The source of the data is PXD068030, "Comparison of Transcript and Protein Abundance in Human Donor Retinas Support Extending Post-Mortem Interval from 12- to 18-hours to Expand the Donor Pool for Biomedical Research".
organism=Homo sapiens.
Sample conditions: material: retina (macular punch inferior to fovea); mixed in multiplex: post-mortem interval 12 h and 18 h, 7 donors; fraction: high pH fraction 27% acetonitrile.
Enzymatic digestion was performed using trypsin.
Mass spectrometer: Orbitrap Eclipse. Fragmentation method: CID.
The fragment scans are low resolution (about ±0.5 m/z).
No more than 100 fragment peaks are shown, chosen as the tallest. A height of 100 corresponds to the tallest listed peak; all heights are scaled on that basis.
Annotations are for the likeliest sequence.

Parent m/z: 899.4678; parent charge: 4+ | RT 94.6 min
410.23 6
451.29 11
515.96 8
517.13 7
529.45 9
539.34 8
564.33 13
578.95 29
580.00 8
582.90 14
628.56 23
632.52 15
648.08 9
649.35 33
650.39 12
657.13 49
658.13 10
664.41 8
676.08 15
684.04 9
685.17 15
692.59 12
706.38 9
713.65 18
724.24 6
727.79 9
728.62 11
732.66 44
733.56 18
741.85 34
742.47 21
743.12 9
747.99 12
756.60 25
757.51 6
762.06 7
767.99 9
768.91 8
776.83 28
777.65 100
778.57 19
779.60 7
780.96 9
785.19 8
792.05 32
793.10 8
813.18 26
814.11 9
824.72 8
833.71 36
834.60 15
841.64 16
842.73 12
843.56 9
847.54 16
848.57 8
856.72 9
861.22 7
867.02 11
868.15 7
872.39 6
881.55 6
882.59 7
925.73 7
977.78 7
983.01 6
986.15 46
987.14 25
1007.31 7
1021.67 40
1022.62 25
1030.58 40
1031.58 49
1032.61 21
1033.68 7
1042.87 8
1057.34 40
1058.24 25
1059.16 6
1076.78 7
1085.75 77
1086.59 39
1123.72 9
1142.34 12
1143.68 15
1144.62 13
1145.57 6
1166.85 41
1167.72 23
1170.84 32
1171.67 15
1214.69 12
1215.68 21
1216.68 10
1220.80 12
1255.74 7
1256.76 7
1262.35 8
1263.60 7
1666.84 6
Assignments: y1 at 451.29, y7++ or b10++ at 628.56, b4 at 649.35, b4 isotope at 650.39, b11++ at 657.13, y8++ at 692.59, y16+++ at 724.24, y9++ at 756.60, b14++ at 777.65, y18+++ at 780.96, y10++ at 792.05, b15++ at 813.18, y11++ at 841.64, b6 at 847.54, b6 isotope at 848.57, y24+++ at 983.01, y13++ at 986.15, b18++ at 1007.31, y14++ at 1021.67, b19++ at 1042.87, y15++ at 1057.34, y16++ at 1085.75, y17++ at 1142.34, b21++ or y18++ at 1170.84
Proposed sequence: [TMTpro]-SGTVPTPLVVGLGAAC[Carbamidomethyl]EVAQQEMEYDHK[TMTpro], almost certain
PTMs: a TMTpro tag on the N-terminus, carbamidomethylation on C16 and a TMTpro tag on K28; Formula: C144[13C]14H254N36[15N]4O50S2; Error: +1.8 ppm; Matched intensity: 38%; Bond coverage: 13 of 27; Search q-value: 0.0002; Organism: Homo sapiens; Residues the ladder does not order: S1-V4, P5-T6, P7-V10, C16-E17, Q21-H27